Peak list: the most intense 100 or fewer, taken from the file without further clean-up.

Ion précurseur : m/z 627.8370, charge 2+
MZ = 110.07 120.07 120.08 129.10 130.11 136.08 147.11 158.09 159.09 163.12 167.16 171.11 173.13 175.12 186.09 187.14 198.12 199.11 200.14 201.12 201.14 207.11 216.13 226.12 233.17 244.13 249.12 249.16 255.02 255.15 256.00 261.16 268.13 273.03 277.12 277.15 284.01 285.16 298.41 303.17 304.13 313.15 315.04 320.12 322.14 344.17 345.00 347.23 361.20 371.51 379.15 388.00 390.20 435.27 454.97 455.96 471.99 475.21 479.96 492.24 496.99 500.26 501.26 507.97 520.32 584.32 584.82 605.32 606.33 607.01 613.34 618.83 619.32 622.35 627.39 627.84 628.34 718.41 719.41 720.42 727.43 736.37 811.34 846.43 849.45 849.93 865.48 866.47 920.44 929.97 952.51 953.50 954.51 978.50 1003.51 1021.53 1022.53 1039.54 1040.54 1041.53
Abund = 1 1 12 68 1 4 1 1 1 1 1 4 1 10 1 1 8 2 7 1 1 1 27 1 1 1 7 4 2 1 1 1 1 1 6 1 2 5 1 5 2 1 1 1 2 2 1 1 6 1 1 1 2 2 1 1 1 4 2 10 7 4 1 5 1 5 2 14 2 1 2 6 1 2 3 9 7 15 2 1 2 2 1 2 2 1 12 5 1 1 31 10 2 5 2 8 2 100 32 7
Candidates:
* SKSSFLIMWR, probability 99%
PTMs: none | Molecular formula: C58H91N15O14S | Calculated monoisotopic mass: 1253.6591 Da | Precursor error: +0.3 ppm | Intensity explained: 64% | Taxon: Homo sapiens
Peak identities:
imm F	120.08
y1-NH3	158.09
imm W	159.09
y1	175.12
b2-H2O	198.12
b2-NH3	199.11
b2	216.13
internal FL-CO	233.17
internal FL	261.16
b3-H2O	285.16
b3	303.17
internal SSF-H2O	304.13
internal SSF	322.14
y2-NH3	344.17
y2	361.20
b4	390.20
y3-NH3	475.21
y3	492.24
y9^2	584.32
y9^2 M+1	584.82
y4	605.32
y4 M+1	606.33
precursor-H2O^2	618.83
precursor-NH3^2	619.32
precursor^2	627.84
precursor^2 M+1	628.34
y5	718.41
y5 M+1	719.41
y6	865.48
y7	952.51
y7 M+1	953.50
y7 M+2	954.51
y8-H2O	1021.53
y8-H2O M+1	1022.53
y8	1039.54
y8 M+1	1040.54

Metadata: The sample was sourced from Homo sapiens. Proteins were cut into peptides with trypsin. Frag. method: HCD.